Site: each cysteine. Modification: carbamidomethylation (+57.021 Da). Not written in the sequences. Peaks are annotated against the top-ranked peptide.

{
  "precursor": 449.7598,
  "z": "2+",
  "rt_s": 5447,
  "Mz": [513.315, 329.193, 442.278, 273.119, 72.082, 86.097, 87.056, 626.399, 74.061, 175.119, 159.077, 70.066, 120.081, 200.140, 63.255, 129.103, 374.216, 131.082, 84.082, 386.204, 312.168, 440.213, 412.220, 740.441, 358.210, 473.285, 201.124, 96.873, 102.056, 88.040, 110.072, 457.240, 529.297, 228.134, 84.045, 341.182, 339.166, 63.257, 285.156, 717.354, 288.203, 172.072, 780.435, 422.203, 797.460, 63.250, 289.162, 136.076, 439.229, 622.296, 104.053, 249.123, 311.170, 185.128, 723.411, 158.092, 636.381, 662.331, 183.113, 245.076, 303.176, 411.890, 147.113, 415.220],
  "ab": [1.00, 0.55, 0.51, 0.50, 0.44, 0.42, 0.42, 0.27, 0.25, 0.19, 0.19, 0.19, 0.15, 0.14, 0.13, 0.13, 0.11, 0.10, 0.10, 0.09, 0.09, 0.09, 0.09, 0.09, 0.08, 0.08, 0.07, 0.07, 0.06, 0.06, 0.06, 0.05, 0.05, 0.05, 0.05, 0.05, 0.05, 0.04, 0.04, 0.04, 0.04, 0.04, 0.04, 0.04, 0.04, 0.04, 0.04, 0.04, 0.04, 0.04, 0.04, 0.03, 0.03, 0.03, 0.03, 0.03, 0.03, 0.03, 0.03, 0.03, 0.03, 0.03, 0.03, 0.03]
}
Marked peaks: P immonium at 70.066, a1 at 74.061, L/I immonium at 86.097, N immonium at 87.056, a2 at 131.082, y1-NH3 at 158.092, b2 at 159.077, internal GN at 172.072, y1 at 175.119, internal LA at 185.128, internal NL-CO at 200.140, internal NL at 228.134, b3 at 273.119, internal GNL at 285.156, y3-NH3 at 312.168, y3 at 329.193, a4 at 358.210, b4 at 386.204, b5-H2O at 439.229, b5-NH3 at 440.213, y4 at 442.278, b5 at 457.240, y5 at 513.315, y6 at 626.399, y7-NH3 at 723.411, y7 at 740.441, y8-NH3 at 780.435, y8 at 797.460
Possible identities: {"TGNLALPGR": "99%"}
PTMs: none
Formula: C38H67N13O12
Calculated monoisotopic mass: 897.5032 Da
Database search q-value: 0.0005
Measured neutral mass: 897.505 Da
Specificity: one end was not made by the enzyme
Residues the ladder does not order: P7-G8

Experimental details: Recorded for this sample: organism: Synechococcus; treatment: cyanophage infection. Enzyme: trypsin. Acquired on Q Exactive with HCD.